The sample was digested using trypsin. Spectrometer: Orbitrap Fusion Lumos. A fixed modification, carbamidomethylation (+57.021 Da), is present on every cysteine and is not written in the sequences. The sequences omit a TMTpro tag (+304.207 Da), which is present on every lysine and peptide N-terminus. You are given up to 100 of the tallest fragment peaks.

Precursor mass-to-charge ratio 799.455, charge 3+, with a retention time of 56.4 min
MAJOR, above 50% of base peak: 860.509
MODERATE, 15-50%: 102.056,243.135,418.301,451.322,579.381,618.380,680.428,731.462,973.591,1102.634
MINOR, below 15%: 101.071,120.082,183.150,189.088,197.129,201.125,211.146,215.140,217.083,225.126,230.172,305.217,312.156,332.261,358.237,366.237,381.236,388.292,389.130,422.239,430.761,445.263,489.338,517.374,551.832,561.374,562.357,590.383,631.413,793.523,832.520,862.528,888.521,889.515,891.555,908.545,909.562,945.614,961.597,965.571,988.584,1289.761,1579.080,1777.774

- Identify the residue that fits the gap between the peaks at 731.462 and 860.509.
  Between the peaks lies a gap of 129.047, matching glutamate (E), for which the residue mass is 129.043.

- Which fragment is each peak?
  451.322: y1+ | 579.381: y2+ | 680.428: y3+ | 793.523: y4+ | 908.545: y5+ | 965.571: y6+ | 418.301: b1+ | 489.338: b2+ | 618.380: b3+ | 731.462: b4+ | 860.509: b5+ | 973.591: b6+ | 1102.634: b7+ | 561.374: y2-H2O+ | 562.357: y2-NH3+ | 590.383: a3+ | 832.520: a5+ | 189.088: int SE-CO | 197.129: int IT-H2O | 201.125: int LS | 215.140: int IT | 217.083: int SE | 225.126: int EL-H2O | 243.135: int EL | 389.130: int SEGD | 101.071: immonium Q | 102.056: immonium E | 305.217: tag ion

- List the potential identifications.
  1. LAELELELSEGDITQK (confidence 99%)

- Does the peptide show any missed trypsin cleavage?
  No.

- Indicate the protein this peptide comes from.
  Disco-interacting protein 2 homolog A (Dip2a, Q8BWT5), residues 21 to 36 (other genes whose proteins hold it: 2).